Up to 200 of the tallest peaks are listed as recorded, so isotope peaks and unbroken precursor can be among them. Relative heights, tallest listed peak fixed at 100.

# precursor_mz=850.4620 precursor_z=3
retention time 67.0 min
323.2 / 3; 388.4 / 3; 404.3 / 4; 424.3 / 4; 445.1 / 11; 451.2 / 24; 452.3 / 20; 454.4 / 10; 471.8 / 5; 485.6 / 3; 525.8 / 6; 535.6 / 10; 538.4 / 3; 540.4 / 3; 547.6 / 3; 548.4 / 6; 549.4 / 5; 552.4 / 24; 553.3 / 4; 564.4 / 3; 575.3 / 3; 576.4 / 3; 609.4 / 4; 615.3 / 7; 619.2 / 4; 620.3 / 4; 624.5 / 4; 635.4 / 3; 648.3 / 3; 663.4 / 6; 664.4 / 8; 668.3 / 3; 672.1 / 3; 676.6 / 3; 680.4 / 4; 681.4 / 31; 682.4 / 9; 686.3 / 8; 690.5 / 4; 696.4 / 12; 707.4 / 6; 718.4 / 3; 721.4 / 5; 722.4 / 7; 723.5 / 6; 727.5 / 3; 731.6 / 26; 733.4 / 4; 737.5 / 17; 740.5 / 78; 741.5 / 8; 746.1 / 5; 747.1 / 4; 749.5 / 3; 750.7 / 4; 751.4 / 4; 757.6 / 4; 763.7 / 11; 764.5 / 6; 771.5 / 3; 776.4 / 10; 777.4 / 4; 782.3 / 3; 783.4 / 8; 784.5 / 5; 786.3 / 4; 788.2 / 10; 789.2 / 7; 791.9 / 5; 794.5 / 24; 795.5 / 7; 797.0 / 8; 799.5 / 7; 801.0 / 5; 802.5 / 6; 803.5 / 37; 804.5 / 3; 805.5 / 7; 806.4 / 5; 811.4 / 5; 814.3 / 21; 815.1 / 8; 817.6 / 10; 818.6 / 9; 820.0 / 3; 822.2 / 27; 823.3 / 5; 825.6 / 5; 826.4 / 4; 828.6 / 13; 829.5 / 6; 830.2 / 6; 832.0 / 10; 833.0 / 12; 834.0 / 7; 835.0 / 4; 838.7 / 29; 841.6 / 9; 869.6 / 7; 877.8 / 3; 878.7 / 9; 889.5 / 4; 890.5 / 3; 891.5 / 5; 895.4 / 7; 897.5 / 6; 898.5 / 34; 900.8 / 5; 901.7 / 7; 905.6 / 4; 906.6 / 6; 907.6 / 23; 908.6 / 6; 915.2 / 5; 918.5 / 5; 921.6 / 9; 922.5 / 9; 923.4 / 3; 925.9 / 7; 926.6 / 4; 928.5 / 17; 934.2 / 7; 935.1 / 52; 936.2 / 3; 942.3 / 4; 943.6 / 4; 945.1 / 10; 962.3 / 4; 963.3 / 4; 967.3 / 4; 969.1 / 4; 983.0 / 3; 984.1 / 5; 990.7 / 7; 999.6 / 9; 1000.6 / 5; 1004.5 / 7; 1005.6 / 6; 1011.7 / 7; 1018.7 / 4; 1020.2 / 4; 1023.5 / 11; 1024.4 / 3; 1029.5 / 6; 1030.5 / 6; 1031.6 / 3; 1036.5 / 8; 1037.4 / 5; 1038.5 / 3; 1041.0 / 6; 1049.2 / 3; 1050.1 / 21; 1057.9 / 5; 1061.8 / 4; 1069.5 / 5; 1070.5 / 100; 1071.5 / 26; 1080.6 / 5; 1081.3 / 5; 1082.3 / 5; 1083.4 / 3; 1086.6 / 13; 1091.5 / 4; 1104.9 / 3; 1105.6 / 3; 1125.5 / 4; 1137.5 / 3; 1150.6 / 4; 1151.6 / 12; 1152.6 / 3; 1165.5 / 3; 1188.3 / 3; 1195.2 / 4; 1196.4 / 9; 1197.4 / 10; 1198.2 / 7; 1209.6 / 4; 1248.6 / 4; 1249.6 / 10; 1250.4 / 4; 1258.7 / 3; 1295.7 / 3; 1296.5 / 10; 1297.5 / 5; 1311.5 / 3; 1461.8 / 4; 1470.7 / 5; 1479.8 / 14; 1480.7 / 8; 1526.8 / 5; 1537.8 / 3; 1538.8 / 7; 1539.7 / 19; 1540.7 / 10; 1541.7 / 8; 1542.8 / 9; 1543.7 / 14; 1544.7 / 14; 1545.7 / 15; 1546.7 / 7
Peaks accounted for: y1 +K[TMTpro] (451.2); y2 +T (552.4); y3 +E (681.4); y5 +QI (922.5); y6 +T (1023.5); y7 +Q (1151.6); y9 +GS (1295.7); y11 +PS (1479.8); y11++ (740.5); y12++ +Y (822.2); b3 +[TMTpro]-FPA (620.3); b4 +S (707.4); b6 +SL (907.6); b7 +Y (1070.5); b12 (1526.8); b13++ +T (814.3); b15++ +QI (935.1); b16++ +E (999.6); y3-NH3 (664.4); y11-H2O++ (731.6); a1 (424.3); b5-H2O or y4-H2O (776.4); y4 or b5 (794.5); y13++ or b14++ (878.7); y2 isotope (553.3); y3 isotope (682.4); b6 isotope (908.6); y5 isotope (923.4); y6 isotope (1024.4); b7 isotope (1071.5); y7 isotope (1152.6); y11 isotope (1480.7)
Putative IDs:
* [TMTpro]-FPASSLYPSGSQTQIETK[TMTpro], probability 0.99
Calculated mass: 2548.3670 Da | Organism: Homo sapiens | Measured neutral mass: 2548.364 Da | Order taken from the database: F1-A3, S5-L6, P8-S9, G10-S11, Q14-I15

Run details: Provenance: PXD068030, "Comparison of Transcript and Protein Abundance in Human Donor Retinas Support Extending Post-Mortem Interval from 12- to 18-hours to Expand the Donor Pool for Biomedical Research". The sample analysed here came from Homo sapiens. Recorded for this sample: material: retina (macular punch inferior to fovea); mixed in multiplex: post-mortem interval 12 h and 18 h, 7 donors; fraction: high pH fraction 31% acetonitrile. Cleavage enzyme: trypsin. Note that the data were acquired on Orbitrap Eclipse with CID fragmentation. Low-resolution MS/MS; allow 0.5 m/z on fragment masses.